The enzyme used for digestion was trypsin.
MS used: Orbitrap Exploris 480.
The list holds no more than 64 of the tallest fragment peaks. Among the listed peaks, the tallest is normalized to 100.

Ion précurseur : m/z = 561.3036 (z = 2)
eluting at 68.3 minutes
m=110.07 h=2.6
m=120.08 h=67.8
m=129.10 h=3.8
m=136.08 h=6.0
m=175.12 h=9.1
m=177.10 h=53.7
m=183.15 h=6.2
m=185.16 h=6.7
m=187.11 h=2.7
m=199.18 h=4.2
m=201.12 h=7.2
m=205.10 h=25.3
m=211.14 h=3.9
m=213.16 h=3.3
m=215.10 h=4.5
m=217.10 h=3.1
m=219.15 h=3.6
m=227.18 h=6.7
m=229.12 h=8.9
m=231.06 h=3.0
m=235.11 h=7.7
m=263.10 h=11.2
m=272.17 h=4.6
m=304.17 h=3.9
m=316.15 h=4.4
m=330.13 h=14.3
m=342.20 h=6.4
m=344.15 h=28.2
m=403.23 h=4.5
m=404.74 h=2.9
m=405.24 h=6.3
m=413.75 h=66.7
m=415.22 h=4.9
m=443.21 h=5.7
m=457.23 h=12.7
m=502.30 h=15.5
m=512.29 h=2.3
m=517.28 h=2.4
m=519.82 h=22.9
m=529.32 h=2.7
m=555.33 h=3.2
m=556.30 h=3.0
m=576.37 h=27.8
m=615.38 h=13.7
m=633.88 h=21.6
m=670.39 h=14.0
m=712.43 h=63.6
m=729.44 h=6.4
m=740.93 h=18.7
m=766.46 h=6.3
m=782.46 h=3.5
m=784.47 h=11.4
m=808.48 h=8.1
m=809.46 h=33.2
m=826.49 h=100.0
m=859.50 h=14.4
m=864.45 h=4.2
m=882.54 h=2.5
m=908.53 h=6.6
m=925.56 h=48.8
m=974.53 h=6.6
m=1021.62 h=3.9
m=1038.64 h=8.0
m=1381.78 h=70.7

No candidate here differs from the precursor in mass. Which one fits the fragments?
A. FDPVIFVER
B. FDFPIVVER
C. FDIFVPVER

The answer is B. b and y ions matched: 6 for A, 9 for B and 6 for C.

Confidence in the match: confident
Fragment matches: y1 175.12 | y2 304.17 | y3 403.23 | y4 502.30 | y5 615.38 | y6 712.43 | y7 859.50 | y8 974.53 | b2 263.10 | a2 235.11 | imm. F 120.08